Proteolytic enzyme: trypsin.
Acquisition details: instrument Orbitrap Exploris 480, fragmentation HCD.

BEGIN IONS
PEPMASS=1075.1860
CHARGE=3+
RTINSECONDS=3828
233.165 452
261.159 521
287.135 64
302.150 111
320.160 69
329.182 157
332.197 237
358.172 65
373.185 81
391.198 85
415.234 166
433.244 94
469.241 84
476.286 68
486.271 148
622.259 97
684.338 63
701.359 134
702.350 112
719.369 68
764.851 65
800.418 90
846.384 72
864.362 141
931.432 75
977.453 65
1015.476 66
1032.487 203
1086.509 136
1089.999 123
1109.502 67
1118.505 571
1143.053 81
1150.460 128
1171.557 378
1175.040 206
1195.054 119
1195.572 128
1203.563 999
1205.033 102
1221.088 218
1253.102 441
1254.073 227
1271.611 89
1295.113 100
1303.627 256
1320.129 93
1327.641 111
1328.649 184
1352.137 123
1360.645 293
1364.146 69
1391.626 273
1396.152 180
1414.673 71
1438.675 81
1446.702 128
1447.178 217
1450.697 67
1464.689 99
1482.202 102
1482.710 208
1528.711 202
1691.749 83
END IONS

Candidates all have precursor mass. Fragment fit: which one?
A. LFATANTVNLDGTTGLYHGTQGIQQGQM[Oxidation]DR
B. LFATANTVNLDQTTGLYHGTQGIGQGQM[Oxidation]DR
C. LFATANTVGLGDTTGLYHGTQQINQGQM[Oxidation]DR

The answer is C.

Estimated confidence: confident
Fragment ions:
622.259: y5
864.362: y7
977.453: y8
1391.626: y12
1528.711: y13
764.851: y13(2+)
1691.749: y14
846.384: y14(2+)
931.432: y16(2+)
1032.487: y18(2+)
1089.999: y19(2+)
1118.505: y20(2+)
1175.040: y21(2+)
1203.563: y22(2+)
1253.102: y23(2+)
1303.627: y24(2+)
1360.645: y25(2+)
1396.152: y26(2+)
1446.702: y27(2+)
1482.202: y28(2+)
261.159: b2
332.197: b3
433.244: b4
719.369: b7
373.185: y3-CH4SO
1327.641: y12-CH4SO
1464.689: y13-CH4SO
1086.509: y20-CH4SO(2+)
1109.502: y20-H2O(2+)
1143.053: y21-CH4SO(2+)
1171.557: y22-CH4SO(2+)
1195.054: y22-NH3(2+)
1221.088: y23-CH4SO(2+)
1271.611: y24-CH4SO(2+)
1295.113: y24-NH3(2+)
1352.137: y25-NH3(2+)
415.234: b4-H2O
486.271: b5-H2O
701.359: b7-H2O
702.350: b7-NH3
800.418: b8-H2O
233.165: a2
287.135: internal TAN
302.150: internal FAT-H2O
320.160: internal FAT
358.172: internal TQQ
391.198: internal FATA
1482.710: y28(2+) isotope